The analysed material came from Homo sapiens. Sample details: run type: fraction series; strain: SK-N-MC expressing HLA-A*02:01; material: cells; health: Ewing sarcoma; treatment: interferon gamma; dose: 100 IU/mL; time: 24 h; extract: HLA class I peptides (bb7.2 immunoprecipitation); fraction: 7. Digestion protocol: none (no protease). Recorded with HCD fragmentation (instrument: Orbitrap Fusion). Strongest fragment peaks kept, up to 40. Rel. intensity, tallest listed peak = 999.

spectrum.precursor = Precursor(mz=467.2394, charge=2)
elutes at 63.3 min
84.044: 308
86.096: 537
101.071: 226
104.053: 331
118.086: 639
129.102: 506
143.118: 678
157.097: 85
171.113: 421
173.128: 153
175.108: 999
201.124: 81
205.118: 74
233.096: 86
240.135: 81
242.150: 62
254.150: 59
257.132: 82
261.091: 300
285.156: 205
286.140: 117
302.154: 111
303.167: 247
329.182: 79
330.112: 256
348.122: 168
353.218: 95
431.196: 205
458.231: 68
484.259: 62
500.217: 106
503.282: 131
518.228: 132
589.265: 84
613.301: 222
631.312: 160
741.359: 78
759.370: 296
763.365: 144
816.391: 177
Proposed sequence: AVMESIQGV
Reliability: high, 99%
Elemental formula: C39H68N10O14S | Mass error: +0.6 ppm | Taxon: Homo sapiens | Precursor neutral mass: 932.464 Da
Peak annotations: 84.044: imm(E-H2O), 86.096: imm(L/I), 101.071: imm(Q), 104.053: imm(M), 118.086: y1, 143.118: a2, 157.097: y2-H2O, 171.113: b2, 173.128: int(SI-CO), 175.108: y2, 201.124: int(SI), 233.096: int(ME-CO), 242.150: int(IQ), 261.091: int(ME), 285.156: y3-H2O, 286.140: y3-NH3, 302.154: b3, 303.167: y3, 329.182: int(SIQ), 330.112: int(MES-H2O), 348.122: int(MES), 431.196: b4, 458.231: prec-H2O^2, 500.217: b5-H2O, 503.282: y5, 518.228: b5, 613.301: b6-H2O, 631.312: b6, 741.359: b7-H2O, 759.370: b7, 763.365: y7, 816.391: b8